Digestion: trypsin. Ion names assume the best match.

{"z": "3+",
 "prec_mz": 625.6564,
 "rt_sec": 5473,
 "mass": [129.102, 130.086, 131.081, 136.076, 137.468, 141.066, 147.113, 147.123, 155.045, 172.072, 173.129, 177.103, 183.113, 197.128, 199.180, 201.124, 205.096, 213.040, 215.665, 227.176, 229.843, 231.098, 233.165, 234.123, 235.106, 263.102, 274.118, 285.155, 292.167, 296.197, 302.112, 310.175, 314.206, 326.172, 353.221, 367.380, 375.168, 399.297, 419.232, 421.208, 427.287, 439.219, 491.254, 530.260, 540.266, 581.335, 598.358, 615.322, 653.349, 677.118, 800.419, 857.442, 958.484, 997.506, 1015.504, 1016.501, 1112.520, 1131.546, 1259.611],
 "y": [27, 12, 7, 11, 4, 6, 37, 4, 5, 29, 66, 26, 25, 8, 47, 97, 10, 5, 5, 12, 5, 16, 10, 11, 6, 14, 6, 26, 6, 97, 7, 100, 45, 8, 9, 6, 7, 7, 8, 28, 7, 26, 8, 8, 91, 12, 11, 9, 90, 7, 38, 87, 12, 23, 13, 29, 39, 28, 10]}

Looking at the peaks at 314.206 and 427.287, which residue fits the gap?
The two peaks differ by 113.081; this matches leucine or isoleucine (L/I), residue mass 113.084.

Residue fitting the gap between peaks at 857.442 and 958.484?
The gap equals 101.042 and corresponds to threonine (T), which has a residue mass of 101.048.

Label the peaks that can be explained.
147.113 -> y1+, 310.175 -> y2+, 439.219 -> y3+, 540.266 -> y4+, 653.349 -> y5+, 800.419 -> y6+, 857.442 -> y7+, 958.484 -> y8+, 1015.504 -> y9+, 201.124 -> b2+, 314.206 -> b3+, 427.287 -> b4+, 598.358 -> b6+, 129.102 -> y1-H2O+, 130.086 -> y1-NH3+, 292.167 -> y2-H2O+, 421.208 -> y3-H2O+, 997.506 -> y9-H2O+, 1112.520 -> y10-H2O+, 1259.611 -> y11-H2O+, 183.113 -> b2-H2O+, 296.197 -> b3-H2O+, 581.335 -> b6-NH3+, 173.129 -> a2+, 399.297 -> a4+, 172.072 -> int GN, 177.103 -> int GF-CO, 199.180 -> int LI-CO, 205.096 -> int GF, 227.176 -> int LI, 231.098 -> int TE, 235.106 -> int FD-CO, 263.102 -> int FD, 285.155 -> int IGN, 419.232 -> int TGFL, 491.254 -> int FLTE, 136.076 -> immonium Y

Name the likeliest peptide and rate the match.
ISLIGNFDGTGFLTEYK
Certainty: near certain, 99%
Other possibilities: none

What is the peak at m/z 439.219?
The annotation at m/z 439.219 is y3+, which stands for the last 3 residues (EYK), charge 1+.